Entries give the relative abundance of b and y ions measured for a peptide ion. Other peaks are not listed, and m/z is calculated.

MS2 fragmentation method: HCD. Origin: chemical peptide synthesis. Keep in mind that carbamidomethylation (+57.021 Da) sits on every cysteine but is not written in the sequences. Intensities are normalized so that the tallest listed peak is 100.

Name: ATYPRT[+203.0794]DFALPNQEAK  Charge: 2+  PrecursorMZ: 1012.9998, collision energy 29
(686.347, 100) (y6+)
(1339.653, 74) (b10+)
(218.150, 23) (y2+)
(1008.463, 23) (b7+)
(1017.536, 22) (y9+)
(845.426, 17) (y13++)
(799.431, 14) (y7+)
(347.193, 11) (y3+)
(147.113, 10) (y1+)
(1226.569, 10) (b9+)
(475.251, 9) (y4+)
(1807.850, 9) (b14+)
(870.468, 7) (y8+)
(1550.749, 7) (b12+)
(589.294, 5) (y5+)
(926.957, 5) (y14++)
(1678.807, 5) (b13+)
(1155.532, 2) (b8+)

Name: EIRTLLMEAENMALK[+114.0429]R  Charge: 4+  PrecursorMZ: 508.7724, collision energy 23
(653.816, 100) (y10++)
(588.296, 69) (y9++)
(523.774, 48) (y8++)
(726.451, 45) (b6+)
(601.378, 39) (y4+)
(530.341, 38) (y3+)
(613.367, 34) (b5+)
(436.213, 31) (y10+++)
(417.257, 16) (y2+)
(363.729, 14) (b6++)
(175.119, 11) (y1+)
(650.832, 11) (b11++)
(307.187, 10) (b5++)
(488.256, 10) (y7++)
(301.193, 9) (y4++)
(423.734, 9) (y6++)
(473.908, 9) (y11+++)
(732.419, 9) (y5+)
(846.461, 9) (y6+)
(500.283, 8) (b4+)
(710.358, 8) (y11++)
(493.771, 7) (b8++)
(597.319, 7) (y14+++)
(529.289, 6) (b9++)

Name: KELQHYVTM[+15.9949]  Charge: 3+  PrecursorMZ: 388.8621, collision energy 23
(500.267, 100) (b8++)
(449.743, 88) (b7++)
(166.053, 77) (y1+)
(400.208, 57) (b6++)
(636.346, 26) (b5+)
(267.101, 20) (y2+)
(318.677, 15) (b5++)
(799.410, 11) (b6+)
(371.229, 4) (b3+)
(499.287, 4) (b4+)
(898.478, 4) (b7+)

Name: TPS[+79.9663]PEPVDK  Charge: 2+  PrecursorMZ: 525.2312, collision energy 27
(474.707, 100) (y8++)
(684.356, 38) (y6+)
(199.108, 33) (b2+)
(458.261, 29) (y4+)
(592.201, 16) (b5+)
(147.113, 15) (y1+)
(262.140, 14) (y2+)
(851.355, 14) (y7+)
(903.350, 11) (b8+)
(788.323, 8) (b7+)
(366.106, 7) (b3+)
(342.682, 5) (y6++)
(587.304, 3) (y5+)
(361.208, 1) (y3+)
(689.254, 1) (b6+)
(948.407, 1) (y8+)

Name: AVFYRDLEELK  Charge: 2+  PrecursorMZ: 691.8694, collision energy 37
(1123.542, 100) (b9+)
(147.113, 71) (y1+)
(994.499, 64) (b8+)
(260.197, 46) (y2+)
(752.373, 27) (b6+)
(171.113, 21) (b2+)
(1212.626, 20) (y9+)
(318.181, 10) (b3+)
(865.457, 10) (b7+)
(637.346, 9) (b5+)
(1065.557, 9) (y8+)
(1236.626, 9) (b10+)
(389.239, 6) (y3+)
(606.817, 5) (y9++)
(631.366, 5) (y5+)
(656.351, 5) (y10++)
(518.282, 4) (y4+)
(746.393, 3) (y6+)
(902.494, 3) (y7+)

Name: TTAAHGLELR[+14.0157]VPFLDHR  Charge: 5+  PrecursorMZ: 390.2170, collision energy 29
(312.178, 100) (y2+)
(427.205, 28) (y3+)
(540.289, 16) (y4+)
(175.119, 14) (y1+)
(733.417, 14) (y12++)
(534.967, 11) (y13+++)
(156.593, 9) (y2++)
(532.796, 9) (b10++)
(648.365, 9) (y10++)
(583.843, 6) (y9++)
(214.106, 5) (y3++)
(582.330, 5) (b11++)
(784.410, 5) (y6+)
(203.103, 4) (b2+)
(270.648, 4) (y4++)
(687.357, 4) (y5+)
(389.565, 3) (y9+++)
(392.709, 3) (y6++)
(558.646, 2) (y14+++)
(704.907, 2) (y11++)